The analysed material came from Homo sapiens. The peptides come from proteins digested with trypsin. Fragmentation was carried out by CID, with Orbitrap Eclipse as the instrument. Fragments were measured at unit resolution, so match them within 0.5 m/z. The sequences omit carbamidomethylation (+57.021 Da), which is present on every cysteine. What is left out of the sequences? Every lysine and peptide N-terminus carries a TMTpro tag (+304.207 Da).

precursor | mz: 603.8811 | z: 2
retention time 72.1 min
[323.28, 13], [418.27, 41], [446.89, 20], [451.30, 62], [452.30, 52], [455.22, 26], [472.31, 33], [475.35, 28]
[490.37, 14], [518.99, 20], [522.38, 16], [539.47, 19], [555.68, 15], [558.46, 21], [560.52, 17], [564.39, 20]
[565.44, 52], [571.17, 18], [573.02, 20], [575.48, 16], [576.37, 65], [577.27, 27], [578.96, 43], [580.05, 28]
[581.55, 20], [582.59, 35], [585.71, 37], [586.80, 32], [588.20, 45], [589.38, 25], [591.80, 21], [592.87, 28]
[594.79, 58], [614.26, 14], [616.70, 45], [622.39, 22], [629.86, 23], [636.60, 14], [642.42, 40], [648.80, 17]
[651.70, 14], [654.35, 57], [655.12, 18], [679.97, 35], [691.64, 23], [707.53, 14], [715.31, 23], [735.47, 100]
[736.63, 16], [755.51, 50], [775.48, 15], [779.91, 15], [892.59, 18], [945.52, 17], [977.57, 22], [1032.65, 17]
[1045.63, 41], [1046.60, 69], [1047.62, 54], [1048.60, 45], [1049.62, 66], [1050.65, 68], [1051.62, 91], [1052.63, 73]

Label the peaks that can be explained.
472.31: y4, 565.44: b2, 594.79: precursor-H2O 2+, 622.39: b3, 642.42: y6, 707.53: a4, 735.47: b4, 736.63: b4 M+1, 755.51: y7, 945.52: b6, 1032.65: b7

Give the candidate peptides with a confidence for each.
FIGLPLSR (confident, 99%)